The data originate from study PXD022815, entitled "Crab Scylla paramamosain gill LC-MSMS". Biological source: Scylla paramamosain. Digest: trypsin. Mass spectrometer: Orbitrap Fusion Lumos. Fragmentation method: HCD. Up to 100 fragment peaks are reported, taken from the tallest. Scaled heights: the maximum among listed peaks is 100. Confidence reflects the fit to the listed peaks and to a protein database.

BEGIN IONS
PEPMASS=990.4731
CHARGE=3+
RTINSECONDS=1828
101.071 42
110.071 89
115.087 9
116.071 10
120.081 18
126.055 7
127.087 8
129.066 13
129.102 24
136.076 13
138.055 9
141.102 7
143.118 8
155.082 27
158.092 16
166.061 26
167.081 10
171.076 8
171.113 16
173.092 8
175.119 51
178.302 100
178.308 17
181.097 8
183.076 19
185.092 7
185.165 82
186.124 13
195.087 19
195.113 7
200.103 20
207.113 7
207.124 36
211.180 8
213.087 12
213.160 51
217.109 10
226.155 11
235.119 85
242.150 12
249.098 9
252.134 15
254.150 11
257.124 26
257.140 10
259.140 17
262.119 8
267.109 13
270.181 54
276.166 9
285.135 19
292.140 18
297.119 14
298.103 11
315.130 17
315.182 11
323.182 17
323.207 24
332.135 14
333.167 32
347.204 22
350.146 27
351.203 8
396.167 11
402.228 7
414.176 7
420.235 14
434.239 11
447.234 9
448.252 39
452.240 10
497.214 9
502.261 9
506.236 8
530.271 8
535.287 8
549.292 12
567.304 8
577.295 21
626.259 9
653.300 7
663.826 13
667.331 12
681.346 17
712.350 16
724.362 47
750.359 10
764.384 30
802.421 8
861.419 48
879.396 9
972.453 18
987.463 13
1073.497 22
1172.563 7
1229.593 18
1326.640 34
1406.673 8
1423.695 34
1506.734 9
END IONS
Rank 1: VLGAQADPHGKFNM(+15.99)PPGVM(+15.99)EHFETATR
P(correct): 90%
Mods: oxidation on M14 and oxidation on M19
Precursor error: +0.5 ppm
Matched intensity: 51%
Backbone bonds with an ion: 9 of 26
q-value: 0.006
Observed mass: 2968.397 Da
Fragment assignments:
- Q immonium, 101.071
- H immonium, 110.071
- F immonium, 120.081
- y1-NH3, 158.092
- y1, 175.119
- a2, 185.165
- b2, 213.160
- internal LGA, 242.150
- internal PPG, 252.134
- internal PGV, 254.150
- internal GAQ, 257.124
- y2-NH3, 259.140
- b3, 270.181
- y2, 276.166
- internal PHG, 292.140
- internal QAD, 315.130
- internal HGK, 323.182
- b4-H2O, 323.207
- y3, 347.204
- internal DPH, 350.146
- internal PPGV, 351.203
- internal EHF-H2O, 396.167
- internal EHF, 414.176
- internal PHGK, 420.235
- internal GKFN, 447.234
- y4, 448.252
- internal PHGKF, 567.304
- y5, 577.295
- internal PHGKFN, 681.346
- y6, 724.362
- y7, 861.419
- y8-H2O, 972.453
- y9-CH4SO, 1073.497
- y10-CH4SO, 1172.563
- y11-CH4SO, 1229.593
- y12-CH4SO, 1326.640
- y13-CH4SO, 1423.695